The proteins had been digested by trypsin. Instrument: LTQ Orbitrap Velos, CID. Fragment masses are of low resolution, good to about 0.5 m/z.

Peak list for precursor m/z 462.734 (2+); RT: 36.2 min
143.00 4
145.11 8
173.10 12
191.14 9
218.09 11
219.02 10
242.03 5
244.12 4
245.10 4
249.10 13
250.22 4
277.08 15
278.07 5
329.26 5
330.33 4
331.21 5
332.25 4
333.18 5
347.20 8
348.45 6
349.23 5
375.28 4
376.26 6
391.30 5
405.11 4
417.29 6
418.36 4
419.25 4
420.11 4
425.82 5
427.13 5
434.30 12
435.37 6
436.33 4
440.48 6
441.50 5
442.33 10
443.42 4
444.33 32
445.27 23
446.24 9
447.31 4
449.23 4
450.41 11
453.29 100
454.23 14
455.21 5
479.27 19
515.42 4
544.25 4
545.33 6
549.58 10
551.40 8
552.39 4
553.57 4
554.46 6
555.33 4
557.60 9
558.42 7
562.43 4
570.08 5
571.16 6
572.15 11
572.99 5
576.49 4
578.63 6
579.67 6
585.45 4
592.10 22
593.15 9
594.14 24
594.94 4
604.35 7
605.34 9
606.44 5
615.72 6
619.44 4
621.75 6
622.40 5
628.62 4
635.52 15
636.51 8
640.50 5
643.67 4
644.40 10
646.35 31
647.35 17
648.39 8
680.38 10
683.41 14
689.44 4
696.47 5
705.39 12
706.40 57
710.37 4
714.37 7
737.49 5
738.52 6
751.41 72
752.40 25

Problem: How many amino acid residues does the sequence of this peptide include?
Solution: Number of residues: 8.

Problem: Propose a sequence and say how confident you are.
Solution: SMNLFNAK, very high, 98%

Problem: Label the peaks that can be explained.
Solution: 218.09 [y2], 479.27 [y4], 592.10 [y5], 706.40 [y6], 333.18 [b3], 191.14 [a2], 453.29 [prec-H2O²⁺]

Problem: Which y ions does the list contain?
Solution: y2, y4, y5 and y6.

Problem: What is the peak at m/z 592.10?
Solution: m/z 592.10 represents y5, namely the last 5 residues (LFNAK), charge 1+.